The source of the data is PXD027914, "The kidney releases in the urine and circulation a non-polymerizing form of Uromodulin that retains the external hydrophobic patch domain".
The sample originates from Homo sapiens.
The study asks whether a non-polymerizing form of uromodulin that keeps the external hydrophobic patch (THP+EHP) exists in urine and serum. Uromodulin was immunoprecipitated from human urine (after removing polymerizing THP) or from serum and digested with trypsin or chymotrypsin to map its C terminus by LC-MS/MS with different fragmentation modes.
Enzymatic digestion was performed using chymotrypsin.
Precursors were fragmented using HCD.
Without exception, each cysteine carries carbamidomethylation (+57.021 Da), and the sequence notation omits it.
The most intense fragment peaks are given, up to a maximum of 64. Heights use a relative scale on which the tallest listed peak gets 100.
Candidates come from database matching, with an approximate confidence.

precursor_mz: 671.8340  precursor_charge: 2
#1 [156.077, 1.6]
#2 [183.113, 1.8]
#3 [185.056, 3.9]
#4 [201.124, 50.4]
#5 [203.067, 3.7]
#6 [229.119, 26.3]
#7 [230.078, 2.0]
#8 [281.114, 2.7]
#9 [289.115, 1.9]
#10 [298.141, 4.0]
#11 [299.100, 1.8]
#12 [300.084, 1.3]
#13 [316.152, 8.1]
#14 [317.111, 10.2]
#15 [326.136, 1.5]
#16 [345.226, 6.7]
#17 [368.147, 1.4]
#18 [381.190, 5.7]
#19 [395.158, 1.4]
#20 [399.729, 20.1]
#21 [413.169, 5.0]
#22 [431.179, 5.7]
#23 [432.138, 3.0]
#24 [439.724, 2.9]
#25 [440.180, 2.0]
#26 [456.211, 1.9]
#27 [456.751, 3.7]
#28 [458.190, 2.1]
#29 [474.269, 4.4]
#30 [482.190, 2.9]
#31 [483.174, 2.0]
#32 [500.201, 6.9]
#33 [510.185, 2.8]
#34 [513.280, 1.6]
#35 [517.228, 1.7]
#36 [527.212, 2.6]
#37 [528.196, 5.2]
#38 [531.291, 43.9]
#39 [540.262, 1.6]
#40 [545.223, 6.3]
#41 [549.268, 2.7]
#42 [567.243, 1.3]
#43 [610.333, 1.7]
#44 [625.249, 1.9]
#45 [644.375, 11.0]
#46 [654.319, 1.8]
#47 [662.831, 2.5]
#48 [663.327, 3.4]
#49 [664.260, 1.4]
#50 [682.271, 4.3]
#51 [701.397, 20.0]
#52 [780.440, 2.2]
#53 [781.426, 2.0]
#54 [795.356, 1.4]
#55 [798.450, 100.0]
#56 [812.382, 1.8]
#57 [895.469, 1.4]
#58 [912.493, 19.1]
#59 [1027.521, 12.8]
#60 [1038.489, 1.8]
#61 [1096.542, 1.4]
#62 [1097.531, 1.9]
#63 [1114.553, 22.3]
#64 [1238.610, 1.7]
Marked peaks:
185.06 int(SD-H2O)
201.12 a2+
203.07 int(SD)
229.12 b2+
230.08 int(DN)
298.14 b3-H2O+
299.10 int(SDN-H2O)
316.15 b3+
317.11 int(SDN)
345.23 y3+
399.73 y8++
413.17 b4-H2O+
431.18 b4+
456.75 y9++
474.27 y4+
513.28 y5-H2O+
517.23 a5+
527.21 b5-H2O+
528.20 b5-NH3+
531.29 y5+
545.22 b5+
549.27 y11-NH3++
610.33 int(PGLGER)
625.25 b6-NH3+
644.38 y6+
662.83 precursor-H2O++
663.33 precursor-NH3++
682.27 b7-NH3+
701.40 y7+
780.44 y8-H2O+
781.43 y8-NH3+
795.36 b8-NH3+
798.45 y8+
812.38 b8+
895.47 y9-NH3+
912.49 y9+
1027.52 y10+
1096.54 y11-H2O+
1097.53 y11-NH3+
1114.55 y11+
Proposed sequence: DLSDNPGLGERGL, near certain, 99%
PTMs: none
Elemental formula: C55H91N17O22
Theoretical neutral mass: 1341.6525 Da
Share of listed intensity explained: 89%
Bonds covered: 9 of 12
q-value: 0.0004
Neutral mass: 1341.653 Da